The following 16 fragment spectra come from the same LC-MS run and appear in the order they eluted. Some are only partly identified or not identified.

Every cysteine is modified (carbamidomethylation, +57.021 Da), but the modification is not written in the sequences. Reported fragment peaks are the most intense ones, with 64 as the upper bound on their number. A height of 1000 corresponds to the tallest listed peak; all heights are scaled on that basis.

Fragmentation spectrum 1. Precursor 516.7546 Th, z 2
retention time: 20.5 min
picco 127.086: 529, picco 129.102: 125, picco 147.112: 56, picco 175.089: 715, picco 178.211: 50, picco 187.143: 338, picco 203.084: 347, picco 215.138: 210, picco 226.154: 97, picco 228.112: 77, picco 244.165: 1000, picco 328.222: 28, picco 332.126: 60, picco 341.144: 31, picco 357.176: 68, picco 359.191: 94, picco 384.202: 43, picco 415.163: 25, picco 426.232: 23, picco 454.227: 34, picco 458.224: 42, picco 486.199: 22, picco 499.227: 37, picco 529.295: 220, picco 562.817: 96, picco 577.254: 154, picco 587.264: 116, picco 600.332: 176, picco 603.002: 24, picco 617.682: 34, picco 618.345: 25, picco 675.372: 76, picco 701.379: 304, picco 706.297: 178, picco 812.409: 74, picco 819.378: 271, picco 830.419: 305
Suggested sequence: AMETAGLDPK
Estimated confidence: 99%
Elemental formula: C43H73N11O16S | Matched intensity: 60%
Peaks accounted for:
picco 127.086: 529 n/a, picco 129.102: 125 y1-H2O, picco 147.112: 56 y1, picco 175.089: 715 a2, picco 178.211: 50 n/a, picco 187.143: 338 n/a, picco 203.084: 347 b2, picco 215.138: 210 n/a, picco 226.154: 97 y2-H2O, picco 228.112: 77 n/a, picco 244.165: 1000 y2, picco 328.222: 28 n/a, picco 332.126: 60 b3, picco 341.144: 31 n/a, picco 357.176: 68 internal AGLD, picco 359.191: 94 y3, picco 384.202: 43 n/a, picco 415.163: 25 b4-H2O, picco 426.232: 23 n/a, picco 454.227: 34 n/a, picco 458.224: 42 n/a, picco 486.199: 22 b5-H2O, picco 499.227: 37 n/a, picco 529.295: 220 y5, picco 562.817: 96 n/a, picco 577.254: 154 n/a, picco 587.264: 116 n/a, picco 600.332: 176 y6, picco 603.002: 24 n/a, picco 617.682: 34 n/a, picco 618.345: 25 n/a, picco 675.372: 76 n/a, picco 701.379: 304 y7, picco 706.297: 178 n/a, picco 812.409: 74 y8-H2O, picco 819.378: 271 n/a, picco 830.419: 305 y8
Likely co-fragmented peptide: TLLEGEESR (2+), giving b2 215.138, b3 328.222, y5 577.254, y6 706.297, y7 819.378

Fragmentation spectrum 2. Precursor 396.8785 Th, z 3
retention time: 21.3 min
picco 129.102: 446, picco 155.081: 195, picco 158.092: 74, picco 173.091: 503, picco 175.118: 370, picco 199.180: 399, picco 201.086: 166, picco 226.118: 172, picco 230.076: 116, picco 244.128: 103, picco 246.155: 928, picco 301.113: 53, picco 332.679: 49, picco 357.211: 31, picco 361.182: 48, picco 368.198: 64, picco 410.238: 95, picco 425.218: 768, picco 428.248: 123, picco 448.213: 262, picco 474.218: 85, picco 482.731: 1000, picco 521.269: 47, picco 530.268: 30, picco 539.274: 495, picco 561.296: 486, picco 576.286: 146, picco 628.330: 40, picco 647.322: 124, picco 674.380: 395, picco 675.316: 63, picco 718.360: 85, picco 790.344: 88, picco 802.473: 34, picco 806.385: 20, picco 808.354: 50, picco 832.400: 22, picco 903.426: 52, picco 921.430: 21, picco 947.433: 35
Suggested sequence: AEADKLLSDAR
Estimated confidence: 99%
Elemental formula: C49H85N15O19 | Matched intensity: 43%
Peaks accounted for:
picco 129.102: 446 n/a, picco 155.081: 195 n/a, picco 158.092: 74 y1-NH3, picco 173.091: 503 a2, picco 175.118: 370 y1, picco 199.180: 399 n/a, picco 201.086: 166 b2, picco 226.118: 172 n/a, picco 230.076: 116 n/a, picco 244.128: 103 a3, picco 246.155: 928 y2, picco 301.113: 53 n/a, picco 332.679: 49 n/a, picco 357.211: 31 internal DKL, picco 361.182: 48 y3, picco 368.198: 64 n/a, picco 410.238: 95 n/a, picco 425.218: 768 n/a, picco 428.248: 123 internal ADKL, picco 448.213: 262 y4, picco 474.218: 85 n/a, picco 482.731: 1000 n/a, picco 521.269: 47 n/a, picco 530.268: 30 n/a, picco 539.274: 495 n/a, picco 561.296: 486 y5, picco 576.286: 146 n/a, picco 628.330: 40 b6, picco 647.322: 124 n/a, picco 674.380: 395 y6, picco 675.316: 63 n/a, picco 718.360: 85 n/a, picco 790.344: 88 n/a, picco 802.473: 34 y7, picco 806.385: 20 n/a, picco 808.354: 50 n/a, picco 832.400: 22 n/a, picco 903.426: 52 n/a, picco 921.430: 21 n/a, picco 947.433: 35 n/a

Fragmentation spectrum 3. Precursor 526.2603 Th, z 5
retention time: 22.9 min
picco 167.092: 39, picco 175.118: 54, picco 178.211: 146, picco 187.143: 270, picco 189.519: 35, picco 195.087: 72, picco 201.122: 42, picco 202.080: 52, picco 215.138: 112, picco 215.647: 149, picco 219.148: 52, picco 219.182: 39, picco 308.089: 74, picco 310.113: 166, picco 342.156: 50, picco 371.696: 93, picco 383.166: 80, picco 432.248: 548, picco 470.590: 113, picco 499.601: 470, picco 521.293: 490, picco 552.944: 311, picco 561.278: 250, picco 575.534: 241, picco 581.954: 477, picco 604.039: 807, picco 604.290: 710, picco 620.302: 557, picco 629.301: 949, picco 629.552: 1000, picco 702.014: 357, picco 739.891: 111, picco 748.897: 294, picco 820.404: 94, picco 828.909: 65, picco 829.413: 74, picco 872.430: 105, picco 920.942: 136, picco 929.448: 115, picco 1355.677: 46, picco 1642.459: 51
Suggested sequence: LTDGHFVNSCSDALNRPTPDRVR
Estimated confidence: 90%
Elemental formula: C109H175N37O37S | Matched intensity: 41%
Peaks accounted for:
picco 167.092: 39 n/a, picco 175.118: 54 y1, picco 178.211: 146 n/a, picco 187.143: 270 a2, picco 189.519: 35 n/a, picco 195.087: 72 n/a, picco 201.122: 42 n/a, picco 202.080: 52 n/a, picco 215.138: 112 b2, picco 215.647: 149 y3^2+, picco 219.148: 52 n/a, picco 219.182: 39 n/a, picco 308.089: 74 n/a, picco 310.113: 166 internal DGH, picco 342.156: 50 internal GHF, picco 371.696: 93 n/a, picco 383.166: 80 n/a, picco 432.248: 548 y11^3+, picco 470.590: 113 y12^3+, picco 499.601: 470 y13^3+, picco 521.293: 490 n/a, picco 552.944: 311 y14^3+, picco 561.278: 250 n/a, picco 575.534: 241 n/a, picco 581.954: 477 y15^3+, picco 604.039: 807 n/a, picco 604.290: 710 n/a, picco 620.302: 557 n/a, picco 629.301: 949 n/a, picco 629.552: 1000 n/a, picco 702.014: 357 y18^3+, picco 739.891: 111 y13-H2O^2+, picco 748.897: 294 y13^2+, picco 820.404: 94 y14-NH3^2+, picco 828.909: 65 y14^2+, picco 829.413: 74 y14^2+ iso1, picco 872.430: 105 y15^2+, picco 920.942: 136 y16-NH3^2+, picco 929.448: 115 y16^2+, picco 1355.677: 46 n/a, picco 1642.459: 51 n/a

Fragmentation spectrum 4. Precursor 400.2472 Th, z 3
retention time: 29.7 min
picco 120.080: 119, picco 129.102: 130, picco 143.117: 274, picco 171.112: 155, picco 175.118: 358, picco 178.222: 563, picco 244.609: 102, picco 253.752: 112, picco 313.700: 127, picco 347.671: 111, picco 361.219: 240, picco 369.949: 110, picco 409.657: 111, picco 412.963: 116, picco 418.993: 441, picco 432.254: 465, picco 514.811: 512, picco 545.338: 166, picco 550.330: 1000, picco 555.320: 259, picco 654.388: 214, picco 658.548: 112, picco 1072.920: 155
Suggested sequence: VAVREVLASVR
Estimated confidence: 99%
Elemental formula: C52H95N17O15 | Matched intensity: 63%
Peaks accounted for:
picco 120.080: 119 n/a, picco 129.102: 130 n/a, picco 143.117: 274 a2, picco 171.112: 155 b2, picco 175.118: 358 y1, picco 178.222: 563 n/a, picco 244.609: 102 n/a, picco 253.752: 112 n/a, picco 313.700: 127 y6-H2O^2+, picco 347.671: 111 n/a, picco 361.219: 240 y3, picco 369.949: 110 n/a, picco 409.657: 111 n/a, picco 412.963: 116 n/a, picco 418.993: 441 n/a, picco 432.254: 465 y4, picco 514.811: 512 y9^2+, picco 545.338: 166 y5, picco 550.330: 1000 y10^2+, picco 555.320: 259 b5, picco 654.388: 214 b6, picco 658.548: 112 n/a, picco 1072.920: 155 n/a

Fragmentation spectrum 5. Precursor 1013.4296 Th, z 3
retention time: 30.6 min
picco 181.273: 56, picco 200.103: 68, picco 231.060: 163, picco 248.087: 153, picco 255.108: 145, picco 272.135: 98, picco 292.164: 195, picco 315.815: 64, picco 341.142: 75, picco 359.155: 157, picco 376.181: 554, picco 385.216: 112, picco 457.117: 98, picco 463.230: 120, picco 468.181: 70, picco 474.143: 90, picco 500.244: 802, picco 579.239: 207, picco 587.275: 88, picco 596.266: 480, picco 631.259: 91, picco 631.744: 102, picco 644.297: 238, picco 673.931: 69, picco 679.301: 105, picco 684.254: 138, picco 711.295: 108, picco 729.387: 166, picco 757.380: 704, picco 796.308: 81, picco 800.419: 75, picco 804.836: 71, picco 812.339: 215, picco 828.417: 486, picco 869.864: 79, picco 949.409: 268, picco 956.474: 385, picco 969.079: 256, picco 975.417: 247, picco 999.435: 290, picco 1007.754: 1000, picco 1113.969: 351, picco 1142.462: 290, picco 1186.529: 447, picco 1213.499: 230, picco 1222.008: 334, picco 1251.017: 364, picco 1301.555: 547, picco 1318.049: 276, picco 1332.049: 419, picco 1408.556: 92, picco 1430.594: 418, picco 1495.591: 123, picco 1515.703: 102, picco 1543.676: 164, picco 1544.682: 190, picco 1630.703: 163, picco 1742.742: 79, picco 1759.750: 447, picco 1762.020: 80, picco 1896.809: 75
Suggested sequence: DRIDSGLAQDDDELSEHTNDTDGYKND
Estimated confidence: 99%
Elemental formula: C121H184N36O56 | Matched intensity: 83%
Peaks accounted for:
picco 181.273: 56 n/a, picco 200.103: 68 internal AQ, picco 231.060: 163 y2-NH3, picco 248.087: 153 y2, picco 255.108: 145 b2-NH3, picco 272.135: 98 b2, picco 292.164: 195 internal YK, picco 315.815: 64 n/a, picco 341.142: 75 n/a, picco 359.155: 157 y3-NH3, picco 376.181: 554 y3, picco 385.216: 112 b3, picco 457.117: 98 n/a, picco 463.230: 120 internal GYKN, picco 468.181: 70 internal HTND, picco 474.143: 90 internal QDDD, picco 500.244: 802 b4, picco 579.239: 207 y5-NH3, picco 587.275: 88 b5, picco 596.266: 480 y5, picco 631.259: 91 y11-H2O^2+, picco 631.744: 102 y11-NH3^2+, picco 644.297: 238 b6, picco 673.931: 69 n/a, picco 679.301: 105 n/a, picco 684.254: 138 n/a, picco 711.295: 108 y6, picco 729.387: 166 a7, picco 757.380: 704 b7, picco 796.308: 81 n/a, picco 800.419: 75 a8, picco 804.836: 71 y14^2+, picco 812.339: 215 y7, picco 828.417: 486 b8, picco 869.864: 79 n/a, picco 949.409: 268 n/a, picco 956.474: 385 b9, picco 969.079: 256 n/a, picco 975.417: 247 n/a, picco 999.435: 290 b18^2+, picco 1007.754: 1000 prec-NH3^3+, picco 1113.969: 351 b20^2+, picco 1142.462: 290 y10, picco 1186.529: 447 b11, picco 1213.499: 230 b22-NH3^2+, picco 1222.008: 334 b22^2+, picco 1251.017: 364 n/a, picco 1301.555: 547 b12, picco 1318.049: 276 n/a, picco 1332.049: 419 b24^2+, picco 1408.556: 92 y12, picco 1430.594: 418 b13, picco 1495.591: 123 y13, picco 1515.703: 102 n/a, picco 1543.676: 164 b14, picco 1544.682: 190 b14 iso1, picco 1630.703: 163 b15, picco 1742.742: 79 b16-NH3, picco 1759.750: 447 b16, picco 1762.020: 80 n/a, picco 1896.809: 75 b17

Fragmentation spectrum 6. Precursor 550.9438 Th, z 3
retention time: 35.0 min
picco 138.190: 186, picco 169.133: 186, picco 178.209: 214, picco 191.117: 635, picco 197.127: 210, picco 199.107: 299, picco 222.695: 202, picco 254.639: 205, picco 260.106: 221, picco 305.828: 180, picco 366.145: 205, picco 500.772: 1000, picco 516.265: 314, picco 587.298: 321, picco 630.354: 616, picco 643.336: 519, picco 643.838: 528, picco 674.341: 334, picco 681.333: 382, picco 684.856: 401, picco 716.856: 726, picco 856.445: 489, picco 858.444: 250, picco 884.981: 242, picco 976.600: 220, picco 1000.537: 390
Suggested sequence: AFM[+15.9949]LGDPTKIEQER
Estimated confidence: 90%
Elemental formula: C71H115N19O24S | Matched intensity: 53%
Peaks accounted for:
picco 138.190: 186 n/a, picco 169.133: 186 n/a, picco 178.209: 214 n/a, picco 191.117: 635 a2, picco 197.127: 210 n/a, picco 199.107: 299 internal PT, picco 222.695: 202 n/a, picco 254.639: 205 n/a, picco 260.106: 221 n/a, picco 305.828: 180 n/a, picco 366.145: 205 b3, picco 500.772: 1000 y8^2+, picco 516.265: 314 n/a, picco 587.298: 321 n/a, picco 630.354: 616 n/a, picco 643.336: 519 y11^2+, picco 643.838: 528 y11^2+ iso1, picco 674.341: 334 y5, picco 681.333: 382 n/a, picco 684.856: 401 y12-CH4SO^2+, picco 716.856: 726 y12^2+, picco 856.445: 489 n/a, picco 858.444: 250 n/a, picco 884.981: 242 n/a, picco 976.600: 220 n/a, picco 1000.537: 390 y8

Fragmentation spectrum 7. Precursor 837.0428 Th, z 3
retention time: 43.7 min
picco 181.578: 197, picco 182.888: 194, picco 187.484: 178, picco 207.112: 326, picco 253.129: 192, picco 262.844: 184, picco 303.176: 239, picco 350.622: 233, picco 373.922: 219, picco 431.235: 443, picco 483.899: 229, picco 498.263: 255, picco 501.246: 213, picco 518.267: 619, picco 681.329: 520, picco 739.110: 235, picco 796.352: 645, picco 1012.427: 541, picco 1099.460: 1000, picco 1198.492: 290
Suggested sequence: AYTSMNSSNLEVLSSEDYSGAQR
Estimated confidence: 90%
Elemental formula: C103H161N29O42S | Matched intensity: 67%
Peaks accounted for:
picco 181.578: 197 n/a, picco 182.888: 194 n/a, picco 187.484: 178 n/a, picco 207.112: 326 a2, picco 253.129: 192 n/a, picco 262.844: 184 n/a, picco 303.176: 239 y2, picco 350.622: 233 n/a, picco 373.922: 219 n/a, picco 431.235: 443 y4, picco 483.899: 229 n/a, picco 498.263: 255 n/a, picco 501.246: 213 n/a, picco 518.267: 619 y5, picco 681.329: 520 y6, picco 739.110: 235 n/a, picco 796.352: 645 y7, picco 1012.427: 541 y9, picco 1099.460: 1000 y10, picco 1198.492: 290 b11

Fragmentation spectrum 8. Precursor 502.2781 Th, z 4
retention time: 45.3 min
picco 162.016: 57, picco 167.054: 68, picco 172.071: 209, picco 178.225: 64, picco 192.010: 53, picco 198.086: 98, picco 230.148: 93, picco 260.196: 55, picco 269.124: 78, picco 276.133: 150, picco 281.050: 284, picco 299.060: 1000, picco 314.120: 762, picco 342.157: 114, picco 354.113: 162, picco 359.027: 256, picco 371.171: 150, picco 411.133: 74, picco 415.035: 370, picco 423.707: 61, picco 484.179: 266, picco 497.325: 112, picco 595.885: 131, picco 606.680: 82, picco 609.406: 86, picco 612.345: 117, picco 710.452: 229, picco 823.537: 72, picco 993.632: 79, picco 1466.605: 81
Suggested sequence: GNADDDTKPVGLLTHIVLK
Estimated confidence: 90%
Elemental formula: C88H148N24O29 | Matched intensity: 16%
Peaks accounted for:
picco 162.016: 57 n/a, picco 167.054: 68 n/a, picco 172.071: 209 b2, picco 178.225: 64 n/a, picco 192.010: 53 n/a, picco 198.086: 98 n/a, picco 230.148: 93 n/a, picco 260.196: 55 y2, picco 269.124: 78 n/a, picco 276.133: 150 n/a, picco 281.050: 284 n/a, picco 299.060: 1000 n/a, picco 314.120: 762 n/a, picco 342.157: 114 n/a, picco 354.113: 162 n/a, picco 359.027: 256 n/a, picco 371.171: 150 n/a, picco 411.133: 74 n/a, picco 415.035: 370 n/a, picco 423.707: 61 n/a, picco 484.179: 266 n/a, picco 497.325: 112 y9^2+, picco 595.885: 131 n/a, picco 606.680: 82 n/a, picco 609.406: 86 y5, picco 612.345: 117 y17^3+, picco 710.452: 229 y6, picco 823.537: 72 y7, picco 993.632: 79 n/a, picco 1466.605: 81 n/a

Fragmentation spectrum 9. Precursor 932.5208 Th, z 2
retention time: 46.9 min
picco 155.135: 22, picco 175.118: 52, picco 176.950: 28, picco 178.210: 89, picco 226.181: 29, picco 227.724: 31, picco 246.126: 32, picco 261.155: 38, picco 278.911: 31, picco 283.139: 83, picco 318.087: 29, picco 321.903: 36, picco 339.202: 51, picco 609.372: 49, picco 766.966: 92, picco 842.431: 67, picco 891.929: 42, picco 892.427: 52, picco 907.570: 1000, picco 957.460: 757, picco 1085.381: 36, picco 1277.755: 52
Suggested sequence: ESDRVIAADPAIPQLLR
Estimated confidence: 90%
Elemental formula: C81H138N24O26 | Matched intensity: 79%
Peaks accounted for:
picco 155.135: 22 n/a, picco 175.118: 52 y1, picco 176.950: 28 n/a, picco 178.210: 89 n/a, picco 226.181: 29 n/a, picco 227.724: 31 n/a, picco 246.126: 32 n/a, picco 261.155: 38 n/a, picco 278.911: 31 n/a, picco 283.139: 83 n/a, picco 318.087: 29 n/a, picco 321.903: 36 n/a, picco 339.202: 51 internal IPQ, picco 609.372: 49 y5-NH3, picco 766.966: 92 y14^2+, picco 842.431: 67 b8, picco 891.929: 42 n/a, picco 892.427: 52 n/a, picco 907.570: 1000 y8, picco 957.460: 757 b9, picco 1085.381: 36 n/a, picco 1277.755: 52 y12

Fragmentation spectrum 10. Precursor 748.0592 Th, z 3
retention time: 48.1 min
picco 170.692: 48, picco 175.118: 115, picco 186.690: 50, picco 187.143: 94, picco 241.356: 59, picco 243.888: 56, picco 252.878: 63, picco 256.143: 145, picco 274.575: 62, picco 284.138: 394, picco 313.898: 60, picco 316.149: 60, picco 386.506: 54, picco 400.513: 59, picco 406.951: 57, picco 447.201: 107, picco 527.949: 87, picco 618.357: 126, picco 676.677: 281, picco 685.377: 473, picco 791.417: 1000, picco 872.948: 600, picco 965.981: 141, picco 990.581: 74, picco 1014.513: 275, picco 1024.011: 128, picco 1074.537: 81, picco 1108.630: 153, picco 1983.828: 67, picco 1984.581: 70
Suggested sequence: LTPWYPDAQPARLDLGTATR
Estimated confidence: 90%
Elemental formula: C101H156N28O30 | Matched intensity: 74%
Peaks accounted for:
picco 170.692: 48 n/a, picco 175.118: 115 y1, picco 186.690: 50 n/a, picco 187.143: 94 a2, picco 241.356: 59 n/a, picco 243.888: 56 n/a, picco 252.878: 63 n/a, picco 256.143: 145 internal PW-CO, picco 274.575: 62 n/a, picco 284.138: 394 internal PW, picco 313.898: 60 n/a, picco 316.149: 60 n/a, picco 386.506: 54 n/a, picco 400.513: 59 n/a, picco 406.951: 57 n/a, picco 447.201: 107 internal PWY, picco 527.949: 87 n/a, picco 618.357: 126 y6, picco 676.677: 281 y18^3+, picco 685.377: 473 y13^2+, picco 791.417: 1000 y15^2+, picco 872.948: 600 y16^2+, picco 965.981: 141 y17^2+, picco 990.581: 74 n/a, picco 1014.513: 275 y18^2+, picco 1024.011: 128 n/a, picco 1074.537: 81 n/a, picco 1108.630: 153 n/a, picco 1983.828: 67 n/a, picco 1984.581: 70 n/a

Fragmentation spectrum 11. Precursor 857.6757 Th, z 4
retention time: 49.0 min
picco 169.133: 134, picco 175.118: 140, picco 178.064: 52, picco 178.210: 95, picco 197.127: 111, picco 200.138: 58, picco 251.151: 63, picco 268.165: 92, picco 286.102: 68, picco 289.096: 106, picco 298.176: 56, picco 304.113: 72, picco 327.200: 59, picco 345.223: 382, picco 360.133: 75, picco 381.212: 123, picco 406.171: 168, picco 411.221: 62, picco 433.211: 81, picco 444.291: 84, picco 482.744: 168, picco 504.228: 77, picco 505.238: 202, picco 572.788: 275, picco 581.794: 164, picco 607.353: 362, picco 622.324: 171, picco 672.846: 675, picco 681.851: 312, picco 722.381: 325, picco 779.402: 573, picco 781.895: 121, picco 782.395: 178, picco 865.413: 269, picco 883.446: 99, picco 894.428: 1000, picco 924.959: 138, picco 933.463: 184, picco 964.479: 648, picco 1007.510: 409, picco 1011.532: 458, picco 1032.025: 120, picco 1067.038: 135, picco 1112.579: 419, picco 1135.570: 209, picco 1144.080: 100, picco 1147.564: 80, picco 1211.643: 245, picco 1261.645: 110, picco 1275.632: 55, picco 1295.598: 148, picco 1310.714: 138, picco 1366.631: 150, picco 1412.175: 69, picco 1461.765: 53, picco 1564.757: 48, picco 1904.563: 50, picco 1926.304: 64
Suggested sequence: HLIRDDDVPTVTVTSDTPVACQIDGDYVGLR
Estimated confidence: 99%
Elemental formula: C146H235N41O52S | Matched intensity: 70%
Peaks accounted for:
picco 169.133: 134 internal VP-CO, picco 175.118: 140 y1, picco 178.064: 52 n/a, picco 178.210: 95 n/a, picco 197.127: 111 internal VP, picco 200.138: 58 n/a, picco 251.151: 63 b2, picco 268.165: 92 internal PVA, picco 286.102: 68 internal TSD-H2O, picco 289.096: 106 internal CQ, picco 298.176: 56 internal VPT, picco 304.113: 72 internal TSD, picco 327.200: 59 n/a, picco 345.223: 382 y3, picco 360.133: 75 internal ACQ, picco 381.212: 123 n/a, picco 406.171: 168 n/a, picco 411.221: 62 n/a, picco 433.211: 81 b7^2+, picco 444.291: 84 y4, picco 482.744: 168 b8^2+, picco 504.228: 77 n/a, picco 505.238: 202 n/a, picco 572.788: 275 b10-H2O^2+, picco 581.794: 164 b10^2+, picco 607.353: 362 y5, picco 622.324: 171 b11-H2O^2+, picco 672.846: 675 b12-H2O^2+, picco 681.851: 312 b12^2+, picco 722.381: 325 y6, picco 779.402: 573 y7, picco 781.895: 121 n/a, picco 782.395: 178 n/a, picco 865.413: 269 b7, picco 883.446: 99 n/a, picco 894.428: 1000 y8, picco 924.959: 138 n/a, picco 933.463: 184 b17^2+, picco 964.479: 648 b8, picco 1007.510: 409 y9, picco 1011.532: 458 n/a, picco 1032.025: 120 n/a, picco 1067.038: 135 b20^2+, picco 1112.579: 419 n/a, picco 1135.570: 209 y10, picco 1144.080: 100 n/a, picco 1147.564: 80 n/a, picco 1211.643: 245 n/a, picco 1261.645: 110 b11, picco 1275.632: 55 n/a, picco 1295.598: 148 y11, picco 1310.714: 138 n/a, picco 1366.631: 150 y12, picco 1412.175: 69 n/a, picco 1461.765: 53 b13, picco 1564.757: 48 n/a, picco 1904.563: 50 n/a, picco 1926.304: 64 n/a
Likely co-fragmented peptide: NYQVVTPTAWNIGPR (2+), giving b3 406.171, b4 505.238, y9 1011.532, y10 1112.579, y11 1211.643, y12 1310.714

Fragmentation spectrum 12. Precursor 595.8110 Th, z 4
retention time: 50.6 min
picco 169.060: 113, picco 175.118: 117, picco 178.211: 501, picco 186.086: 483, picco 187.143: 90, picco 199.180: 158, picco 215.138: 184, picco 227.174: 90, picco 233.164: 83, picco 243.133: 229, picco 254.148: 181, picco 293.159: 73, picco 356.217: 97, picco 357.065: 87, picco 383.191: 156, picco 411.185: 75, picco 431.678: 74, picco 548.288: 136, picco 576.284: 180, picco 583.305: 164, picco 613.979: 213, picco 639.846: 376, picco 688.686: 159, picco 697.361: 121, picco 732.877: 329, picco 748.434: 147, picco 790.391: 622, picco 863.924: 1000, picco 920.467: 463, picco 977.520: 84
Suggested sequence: ANLEILFDADLAHRPALETDR
Estimated confidence: 90%
Elemental formula: C104H166N30O34 | Matched intensity: 74%
Peaks accounted for:
picco 169.060: 113 b2-NH3, picco 175.118: 117 y1, picco 178.211: 501 n/a, picco 186.086: 483 b2, picco 187.143: 90 n/a, picco 199.180: 158 internal IL-CO, picco 215.138: 184 internal LE-CO, picco 227.174: 90 internal IL, picco 233.164: 83 n/a, picco 243.133: 229 internal LE, picco 254.148: 181 n/a, picco 293.159: 73 n/a, picco 356.217: 97 internal LEI, picco 357.065: 87 n/a, picco 383.191: 156 n/a, picco 411.185: 75 b4-NH3, picco 431.678: 74 n/a, picco 548.288: 136 n/a, picco 576.284: 180 y15^3+, picco 583.305: 164 y10^2+, picco 613.979: 213 y16^3+, picco 639.846: 376 y11^2+, picco 688.686: 159 n/a, picco 697.361: 121 y12^2+, picco 732.877: 329 y13^2+, picco 748.434: 147 n/a, picco 790.391: 622 y14^2+, picco 863.924: 1000 y15^2+, picco 920.467: 463 y16^2+, picco 977.520: 84 n/a

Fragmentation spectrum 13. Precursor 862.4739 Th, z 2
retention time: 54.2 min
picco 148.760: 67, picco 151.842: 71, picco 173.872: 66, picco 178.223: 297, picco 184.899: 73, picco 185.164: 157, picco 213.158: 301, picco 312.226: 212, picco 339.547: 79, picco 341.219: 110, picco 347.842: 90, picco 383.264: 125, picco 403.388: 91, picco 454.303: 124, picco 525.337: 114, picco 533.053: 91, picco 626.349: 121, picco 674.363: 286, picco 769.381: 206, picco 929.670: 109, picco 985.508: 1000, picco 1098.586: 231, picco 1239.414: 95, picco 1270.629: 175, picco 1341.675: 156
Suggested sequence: LVVAAGDIPVDTPMGLR
Estimated confidence: 90%
Elemental formula: C76H130N20O23S | Matched intensity: 67%
Peaks accounted for:
picco 148.760: 67 n/a, picco 151.842: 71 n/a, picco 173.872: 66 n/a, picco 178.223: 297 n/a, picco 184.899: 73 n/a, picco 185.164: 157 a2, picco 213.158: 301 b2, picco 312.226: 212 b3, picco 339.547: 79 n/a, picco 341.219: 110 internal VVAA, picco 347.842: 90 n/a, picco 383.264: 125 b4, picco 403.388: 91 n/a, picco 454.303: 124 b5, picco 525.337: 114 n/a, picco 533.053: 91 n/a, picco 626.349: 121 b7, picco 674.363: 286 y6, picco 769.381: 206 n/a, picco 929.670: 109 n/a, picco 985.508: 1000 y9, picco 1098.586: 231 y10, picco 1239.414: 95 n/a, picco 1270.629: 175 y12, picco 1341.675: 156 y13

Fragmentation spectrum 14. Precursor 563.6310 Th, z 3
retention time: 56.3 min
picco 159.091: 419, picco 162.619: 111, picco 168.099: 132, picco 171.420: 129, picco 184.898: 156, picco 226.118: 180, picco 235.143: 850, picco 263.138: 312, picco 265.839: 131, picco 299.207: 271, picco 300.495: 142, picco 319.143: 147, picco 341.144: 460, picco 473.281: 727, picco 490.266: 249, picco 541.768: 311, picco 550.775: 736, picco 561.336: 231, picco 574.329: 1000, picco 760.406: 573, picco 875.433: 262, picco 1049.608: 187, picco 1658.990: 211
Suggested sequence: YVVGGLPGADWTANLR
Estimated confidence: 90%
Elemental formula: C77H117N21O22 | Matched intensity: 74%
Peaks accounted for:
picco 159.091: 419 imm(W), picco 162.619: 111 n/a, picco 168.099: 132 n/a, picco 171.420: 129 n/a, picco 184.898: 156 n/a, picco 226.118: 180 internal PGA, picco 235.143: 850 a2, picco 263.138: 312 b2, picco 265.839: 131 n/a, picco 299.207: 271 n/a, picco 300.495: 142 n/a, picco 319.143: 147 n/a, picco 341.144: 460 internal PGAD, picco 473.281: 727 y4, picco 490.266: 249 n/a, picco 541.768: 311 y10-H2O^2+, picco 550.775: 736 y10^2+, picco 561.336: 231 n/a, picco 574.329: 1000 y5, picco 760.406: 573 y6, picco 875.433: 262 y7, picco 1049.608: 187 n/a, picco 1658.990: 211 n/a

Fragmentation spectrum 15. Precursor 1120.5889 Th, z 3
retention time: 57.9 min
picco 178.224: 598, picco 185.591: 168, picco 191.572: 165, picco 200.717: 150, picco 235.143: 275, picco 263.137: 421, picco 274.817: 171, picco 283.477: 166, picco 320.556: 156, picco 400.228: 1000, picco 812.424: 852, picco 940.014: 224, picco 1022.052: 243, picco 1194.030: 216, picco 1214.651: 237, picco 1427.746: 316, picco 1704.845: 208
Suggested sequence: VYENPIDTTVSVYRPNTTLAVTIPTVDPQR
Estimated confidence: 60%
Peaks accounted for:
picco 178.224: 598 n/a, picco 185.591: 168 n/a, picco 191.572: 165 n/a, picco 200.717: 150 n/a, picco 235.143: 275 a2, picco 263.137: 421 b2, picco 274.817: 171 n/a, picco 283.477: 166 n/a, picco 320.556: 156 n/a, picco 400.228: 1000 y3, picco 812.424: 852 y7, picco 940.014: 224 y17^2+, picco 1022.052: 243 n/a, picco 1194.030: 216 n/a, picco 1214.651: 237 y22^2+, picco 1427.746: 316 y26^2+, picco 1704.845: 208 n/a

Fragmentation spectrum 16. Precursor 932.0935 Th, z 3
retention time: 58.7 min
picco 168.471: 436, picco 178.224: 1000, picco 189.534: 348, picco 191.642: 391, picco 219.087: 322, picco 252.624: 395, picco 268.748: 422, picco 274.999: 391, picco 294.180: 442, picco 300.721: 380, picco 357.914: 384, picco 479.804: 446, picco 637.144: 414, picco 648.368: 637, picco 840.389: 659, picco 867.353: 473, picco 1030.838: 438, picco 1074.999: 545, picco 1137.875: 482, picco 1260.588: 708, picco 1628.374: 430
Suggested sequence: AGM[+15.9949]PCLGCTEPEFPHFDLAPGTVFK
Estimated confidence: 60%
Peaks accounted for:
picco 168.471: 436 n/a, picco 178.224: 1000 n/a, picco 189.534: 348 n/a, picco 191.642: 391 n/a, picco 219.087: 322 n/a, picco 252.624: 395 n/a, picco 268.748: 422 n/a, picco 274.999: 391 n/a, picco 294.180: 442 y2, picco 300.721: 380 n/a, picco 357.914: 384 n/a, picco 479.804: 446 n/a, picco 637.144: 414 n/a, picco 648.368: 637 y6, picco 840.389: 659 n/a, picco 867.353: 473 n/a, picco 1030.838: 438 n/a, picco 1074.999: 545 y19^2+, picco 1137.875: 482 n/a, picco 1260.588: 708 n/a, picco 1628.374: 430 n/a

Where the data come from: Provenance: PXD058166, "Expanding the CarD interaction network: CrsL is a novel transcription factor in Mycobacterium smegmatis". Species: Mycolicibacterium smegmatis. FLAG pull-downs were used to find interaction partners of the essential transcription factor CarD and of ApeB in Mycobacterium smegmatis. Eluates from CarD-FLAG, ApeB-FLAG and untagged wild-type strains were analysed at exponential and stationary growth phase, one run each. Recorded for this sample: material: cells; genotype: wild type (untagged); time: stationary phase (24 h); medium: Middlebrook 7H9 with 0.2% glycerol and 0.05% Tween 80; extract: anti-FLAG immunoprecipitation eluate. The digestion used trypsin. Instrument: Orbitrap Fusion Lumos; fragmentation: HCD.